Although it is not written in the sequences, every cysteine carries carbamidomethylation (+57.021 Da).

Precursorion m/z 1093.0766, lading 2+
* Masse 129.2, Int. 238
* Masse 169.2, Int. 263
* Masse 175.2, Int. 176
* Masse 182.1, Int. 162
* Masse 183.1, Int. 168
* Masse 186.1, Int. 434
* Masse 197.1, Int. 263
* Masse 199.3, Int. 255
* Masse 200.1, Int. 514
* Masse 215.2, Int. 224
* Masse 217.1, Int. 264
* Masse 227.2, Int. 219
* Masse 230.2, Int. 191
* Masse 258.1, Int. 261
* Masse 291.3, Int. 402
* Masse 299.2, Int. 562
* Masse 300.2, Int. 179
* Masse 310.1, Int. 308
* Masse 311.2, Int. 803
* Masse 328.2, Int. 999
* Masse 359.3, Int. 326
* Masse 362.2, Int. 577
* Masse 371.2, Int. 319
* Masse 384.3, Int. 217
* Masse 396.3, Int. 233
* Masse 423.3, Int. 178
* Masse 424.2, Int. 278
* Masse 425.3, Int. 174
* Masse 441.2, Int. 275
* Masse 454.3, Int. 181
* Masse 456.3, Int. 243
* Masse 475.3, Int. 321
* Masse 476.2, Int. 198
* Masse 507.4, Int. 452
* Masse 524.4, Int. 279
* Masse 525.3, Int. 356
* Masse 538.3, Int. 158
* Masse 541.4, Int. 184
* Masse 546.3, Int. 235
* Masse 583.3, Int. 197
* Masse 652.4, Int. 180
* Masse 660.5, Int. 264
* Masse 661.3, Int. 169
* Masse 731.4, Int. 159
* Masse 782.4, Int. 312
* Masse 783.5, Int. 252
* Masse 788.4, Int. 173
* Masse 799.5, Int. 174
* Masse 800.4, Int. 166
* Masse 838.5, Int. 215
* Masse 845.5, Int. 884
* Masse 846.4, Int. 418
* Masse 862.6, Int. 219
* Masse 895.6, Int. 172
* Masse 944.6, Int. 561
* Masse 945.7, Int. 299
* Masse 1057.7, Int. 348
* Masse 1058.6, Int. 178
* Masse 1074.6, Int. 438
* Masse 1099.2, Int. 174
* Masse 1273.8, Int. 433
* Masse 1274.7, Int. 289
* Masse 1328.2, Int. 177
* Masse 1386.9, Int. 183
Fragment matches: y1-H2O at 129.2 | b2-H2O at 182.1 | b2-NH3 at 183.1 | b2 at 200.1 | y2-NH3 at 217.1 | y3 at 291.3 | b3-H2O at 310.1 | b3-NH3 at 311.2 | b3 at 328.2 | y4 at 362.2 | b4-H2O at 423.3 | b4-NH3 at 424.2 | b4 at 441.2 | y5 at 475.3 | b5-H2O at 524.4 | b5-NH3 at 525.3 | y6 at 546.3 | b6-H2O at 652.4 | y7 at 660.5 | y8 at 731.4 | b7-NH3 at 782.4 | y9 at 788.4 | b7 at 799.5 | y10 at 845.5 | y10 M+1 at 846.4 | b8-NH3 at 895.6 | y11 at 944.6 | y11 M+1 at 945.7 | y12 at 1057.7 | y12 M+1 at 1058.6 | y14 at 1273.8 | y14 M+1 at 1274.7 | y15 at 1386.9
Sequence: QAQITQEISEIVGGANALAGSK
P(correct): 0.99
Mods: none | Formula: C92H157N27O34 | Theoretical neutral mass: 2184.1386 Da | Explained intensity: 60% | Protein match: ATP synthase gamma chain (atpG, A0R201) | Residues: 286-307 | Taxon: Mycolicibacterium smegmatis | Precursor neutral mass: 2184.139 Da | Order not shown by the fragments: Q1-A2, T5-E7, S9-E10, G20-K22

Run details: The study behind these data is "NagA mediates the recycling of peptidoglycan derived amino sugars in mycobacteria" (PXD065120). The sample originates from Mycolicibacterium smegmatis. Conditions of this sample: material: whole cells; medium: Middlebrook 7H9; time: mid-exponential phase (OD600 0.8); genotype: wild type. enzyme=trypsin. Spectrometer: Orbitrap Fusion. Fragment tolerance: 0.5 m/z.